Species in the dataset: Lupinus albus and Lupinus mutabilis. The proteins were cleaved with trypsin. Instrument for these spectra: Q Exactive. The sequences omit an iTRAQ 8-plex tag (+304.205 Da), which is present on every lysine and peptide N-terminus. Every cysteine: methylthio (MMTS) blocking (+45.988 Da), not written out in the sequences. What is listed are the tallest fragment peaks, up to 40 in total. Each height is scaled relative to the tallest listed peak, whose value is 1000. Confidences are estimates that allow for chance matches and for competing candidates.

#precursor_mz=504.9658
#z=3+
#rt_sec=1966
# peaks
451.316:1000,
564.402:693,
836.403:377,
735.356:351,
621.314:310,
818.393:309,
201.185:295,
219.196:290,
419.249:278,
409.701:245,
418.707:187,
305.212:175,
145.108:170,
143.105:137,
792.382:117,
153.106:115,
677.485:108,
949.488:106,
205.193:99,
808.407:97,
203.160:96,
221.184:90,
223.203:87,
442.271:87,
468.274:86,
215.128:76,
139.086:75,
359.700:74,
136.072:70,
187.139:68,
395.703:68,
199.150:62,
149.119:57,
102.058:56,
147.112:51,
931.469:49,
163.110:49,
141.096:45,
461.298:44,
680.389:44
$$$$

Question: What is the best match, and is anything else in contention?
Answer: NSDNTLIK
Certainty: 99%

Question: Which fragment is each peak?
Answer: cleaved tag = 305.212, y1 = 451.316, y2 = 564.402, b3 = 621.314, y3 = 677.485, b4 = 735.356, a5 = 808.407, b5-H2O = 818.393, b5 = 836.403, b6-H2O = 931.469, b6 = 949.488

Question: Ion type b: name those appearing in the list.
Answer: b3, b4, b5 and b6.

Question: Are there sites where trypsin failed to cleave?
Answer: None were missed.

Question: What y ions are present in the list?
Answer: y1, y2 and y3.